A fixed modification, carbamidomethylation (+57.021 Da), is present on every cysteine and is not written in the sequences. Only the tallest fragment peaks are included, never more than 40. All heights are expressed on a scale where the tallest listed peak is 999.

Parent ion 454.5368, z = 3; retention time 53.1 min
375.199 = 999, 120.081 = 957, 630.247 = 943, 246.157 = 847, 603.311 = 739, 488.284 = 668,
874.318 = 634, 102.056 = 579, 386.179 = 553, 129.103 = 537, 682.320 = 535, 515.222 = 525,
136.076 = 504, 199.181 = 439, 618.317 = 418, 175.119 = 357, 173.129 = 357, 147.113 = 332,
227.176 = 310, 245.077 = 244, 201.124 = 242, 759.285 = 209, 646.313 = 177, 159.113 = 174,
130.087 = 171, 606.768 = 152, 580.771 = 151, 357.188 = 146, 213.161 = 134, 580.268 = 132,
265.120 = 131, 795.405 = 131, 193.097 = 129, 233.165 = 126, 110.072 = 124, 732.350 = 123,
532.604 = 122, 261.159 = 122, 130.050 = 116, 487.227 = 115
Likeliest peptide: RNDEDEDLEAR
Conf.: very strong
Theoretical neutral mass: 1360.5855 Da | Precursor error: +2.3 ppm | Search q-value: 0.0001 | Order not shown by the fragments: R1-D3
Matched peaks: y3 375.199; b5 630.247; y2 246.157; y5 603.311; y4 488.284; b7 874.318; E immonium 102.056; b3 386.179; b4 515.222; y1 175.119; internal DE 245.077; b6 759.285; y3-H2O 357.188; y6 732.350; a4 487.227

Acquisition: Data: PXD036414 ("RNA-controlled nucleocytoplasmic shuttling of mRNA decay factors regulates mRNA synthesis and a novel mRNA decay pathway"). The analysed material came from Saccharomyces cerevisiae. The sample: treatment: anti-FLAG pull-down (bait Xrn1-FLAG); extract: SDS-PAGE in-gel tryptic digest. Cleavage enzyme: trypsin. Which instrument and fragmentation? Q Exactive and HCD.